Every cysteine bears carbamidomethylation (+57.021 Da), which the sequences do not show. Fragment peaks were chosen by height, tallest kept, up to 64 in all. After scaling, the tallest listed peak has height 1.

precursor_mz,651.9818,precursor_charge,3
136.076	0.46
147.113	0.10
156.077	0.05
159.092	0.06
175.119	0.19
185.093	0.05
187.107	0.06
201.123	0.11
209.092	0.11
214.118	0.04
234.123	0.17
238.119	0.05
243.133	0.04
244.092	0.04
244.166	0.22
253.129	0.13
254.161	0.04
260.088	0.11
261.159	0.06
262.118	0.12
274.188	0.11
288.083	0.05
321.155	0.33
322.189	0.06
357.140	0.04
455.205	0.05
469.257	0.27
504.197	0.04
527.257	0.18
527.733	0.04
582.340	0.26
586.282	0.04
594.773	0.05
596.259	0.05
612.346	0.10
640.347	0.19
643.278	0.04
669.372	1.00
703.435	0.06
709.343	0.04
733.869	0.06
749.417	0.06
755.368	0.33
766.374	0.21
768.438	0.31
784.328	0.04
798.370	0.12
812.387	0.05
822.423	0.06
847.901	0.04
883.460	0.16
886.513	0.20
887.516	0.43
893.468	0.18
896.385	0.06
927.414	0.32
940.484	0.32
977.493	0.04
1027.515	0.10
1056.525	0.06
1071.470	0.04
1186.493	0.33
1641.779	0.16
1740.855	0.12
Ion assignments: {"175.119": "y1 +R", "322.189": "y2 +F", "469.257": "y3 +F", "582.340": "y4 +L", "669.372": "y5 +S", "768.438": "y6 +V", "883.460": "y7 +D", "940.484": "y8 +G", "1027.515": "y9 +S", "254.161": "b2 +RP", "527.257": "b5 +EGS", "640.347": "b6 +L", "755.368": "b7 +D", "812.387": "b8 +G", "927.414": "b9 +D", "1071.470": "b11 +SG", "1186.493": "b12 +D", "643.278": "b13++ +V", "455.205": "b9-H2O++", "527.733": "b11-NH3++", "612.346": "a6", "187.107": "VS internal", "201.123": "SL internal", "260.088": "GDS internal", "261.159": "LF internal", "288.083": "DGD internal"}
ID: RPEGSLDGDSGDVSLFFR (99%)
Modified residues: none
Calculated monoisotopic mass: 1952.9228 Da
Error: +0.4 ppm
Matched intensity: 53%
Observed mass: 1952.924 Da
Order not shown by the fragments: R1-P2, E3-S5

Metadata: Sample organism: Nematostella vectensis. Enzymatic digestion was performed using trypsin. Acquired on Q Exactive. The peak lists were processed by MaxQuant, which moves fragments of known charge to their 1+ m/z.